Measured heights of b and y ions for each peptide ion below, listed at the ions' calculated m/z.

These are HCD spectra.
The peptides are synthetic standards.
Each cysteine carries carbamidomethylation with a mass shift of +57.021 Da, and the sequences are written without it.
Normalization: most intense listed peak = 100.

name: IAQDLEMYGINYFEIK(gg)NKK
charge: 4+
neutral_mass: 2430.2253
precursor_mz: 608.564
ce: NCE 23
ions:
  147.113: 1  # y1
  185.128: 4  # b2
  313.187: 2  # b3
  428.214: 6  # b4
  470.930: 2  # y10+++
  489.937: 3  # y11+++
  510.795: 2  # y7++
  541.298: 5  # b5
  544.291: 20  # y12+++
  587.971: 8  # y13+++
  592.327: 6  # y8++
  649.349: 32  # y9++
  670.341: 25  # b6
  705.891: 15  # y10++
  734.401: 100  # y11++
  749.709: 4  # y17+++
  801.381: 22  # b7
  815.933: 51  # y12++
  881.453: 17  # y13++
  945.975: 2  # y14++
  1021.466: 4  # b9

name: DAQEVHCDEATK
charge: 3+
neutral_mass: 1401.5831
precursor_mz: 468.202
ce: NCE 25
ions:
  147.113: 7  # y1
  187.071: 42  # b2
  248.160: 5  # y2
  315.130: 5  # b3
  319.198: 7  # y3
  430.682: 36  # y7++
  444.173: 2  # b4
  448.240: 5  # y4
  480.216: 32  # y8++
  544.737: 58  # y9++
  563.267: 3  # y5
  608.767: 100  # y10++
  644.285: 14  # y11++
  723.298: 14  # y6
  860.357: 8  # y7
  959.425: 3  # y8

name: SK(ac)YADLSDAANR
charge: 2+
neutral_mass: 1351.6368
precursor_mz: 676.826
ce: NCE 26
ions:
  175.119: 2  # y1
  258.145: 91  # b2
  289.162: 4  # y2
  360.199: 4  # y3
  421.208: 36  # b3
  431.236: 11  # y4
  492.245: 8  # b4
  546.263: 10  # y5
  548.257: 2  # y10++
  607.272: 7  # b5
  633.295: 41  # y6
  720.356: 4  # b6
  746.379: 22  # y7
  807.388: 1  # b7
  861.406: 34  # y8
  922.415: 1  # b8
  932.443: 57  # y9
  1095.506: 100  # y10

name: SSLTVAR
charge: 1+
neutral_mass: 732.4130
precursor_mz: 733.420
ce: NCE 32
ions:
  175.119: 100  # y1
  246.156: 13  # y2
  288.155: 16  # b3
  345.224: 11  # y3
  389.203: 66  # b4
  446.272: 8  # y4
  488.271: 10  # b5

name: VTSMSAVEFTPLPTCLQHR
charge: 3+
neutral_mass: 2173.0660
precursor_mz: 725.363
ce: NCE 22
ions:
  201.123: 29  # b2
  561.298: 29  # y9++
  577.265: 12  # b6
  685.356: 18  # y11++
  713.351: 12  # y5
  749.877: 47  # y12++
  799.411: 47  # y13++
  834.930: 35  # y14++
  878.446: 71  # y15++
  911.452: 24  # y7
  987.482: 100  # y17++
  1038.006: 24  # y18++
  1121.588: 12  # y9

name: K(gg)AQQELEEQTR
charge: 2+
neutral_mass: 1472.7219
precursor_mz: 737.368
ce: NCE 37
ions:
  175.119: 29  # y1
  276.167: 22  # y2
  314.182: 39  # b2
  404.225: 31  # y3
  442.241: 32  # b3
  533.268: 45  # y4
  662.310: 44  # y5
  775.394: 75  # y6
  904.437: 66  # y7
  1032.496: 83  # y8
  1160.554: 100  # y9
  1231.591: 75  # y10

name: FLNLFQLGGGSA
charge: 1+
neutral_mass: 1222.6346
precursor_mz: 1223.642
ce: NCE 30
ions:
  177.087: 2  # y2
  234.108: 2  # y3
  261.160: 19  # b2
  348.151: 7  # y5
  375.203: 100  # b3
  461.235: 17  # y6
  488.287: 37  # b4
  589.294: 15  # y7
  635.355: 21  # b5
  736.362: 6  # y8
  763.414: 18  # b6
  876.498: 13  # b7
  933.519: 4  # b8
  990.541: 2  # b9
  1047.562: 2  # b10

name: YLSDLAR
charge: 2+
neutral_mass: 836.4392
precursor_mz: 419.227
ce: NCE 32
ions:
  175.119: 17  # y1
  246.156: 4  # y2
  277.155: 6  # b2
  359.240: 37  # y3
  474.267: 7  # y4
  561.299: 100  # y5
  674.383: 25  # y6